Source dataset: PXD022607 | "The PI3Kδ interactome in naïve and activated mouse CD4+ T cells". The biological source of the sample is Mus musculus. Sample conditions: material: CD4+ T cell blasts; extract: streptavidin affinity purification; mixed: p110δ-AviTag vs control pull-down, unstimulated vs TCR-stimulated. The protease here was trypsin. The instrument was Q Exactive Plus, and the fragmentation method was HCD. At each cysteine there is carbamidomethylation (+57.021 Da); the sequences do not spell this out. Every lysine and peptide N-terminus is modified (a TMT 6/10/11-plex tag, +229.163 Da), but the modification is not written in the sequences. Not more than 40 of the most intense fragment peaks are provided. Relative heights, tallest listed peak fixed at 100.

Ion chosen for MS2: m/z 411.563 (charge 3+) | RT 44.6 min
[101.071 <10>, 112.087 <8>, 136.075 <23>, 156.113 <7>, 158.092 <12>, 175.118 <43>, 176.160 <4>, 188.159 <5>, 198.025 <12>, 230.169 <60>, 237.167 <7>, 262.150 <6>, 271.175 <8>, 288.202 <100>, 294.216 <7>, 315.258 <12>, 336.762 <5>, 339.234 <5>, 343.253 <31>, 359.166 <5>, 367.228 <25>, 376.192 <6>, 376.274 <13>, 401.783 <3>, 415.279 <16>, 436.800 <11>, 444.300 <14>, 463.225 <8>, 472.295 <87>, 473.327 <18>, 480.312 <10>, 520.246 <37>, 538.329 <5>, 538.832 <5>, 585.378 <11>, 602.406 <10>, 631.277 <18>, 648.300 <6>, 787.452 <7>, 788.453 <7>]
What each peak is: 101.071 imm. Q; 112.087 imm. R-NH3; 158.092 y1-NH3; 175.118 y1; 230.169 cleaved tag; 262.150 y2; 315.258 a1; 343.253 b1; 359.166 y3-NH3; 376.192 y3; 444.300 a2; 463.225 y4; 472.295 b2; 520.246 y5; 585.378 b3; 631.277 y6-NH3; 648.300 y6
Peptide candidates:
1) LELQGSNSR - 0.99
Mods: only the fixed ones | Elemental formula: C48[13C]4H90N15[15N]O18 | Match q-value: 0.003 | Organism: Mus musculus | Precursor neutral mass: 1231.667 Da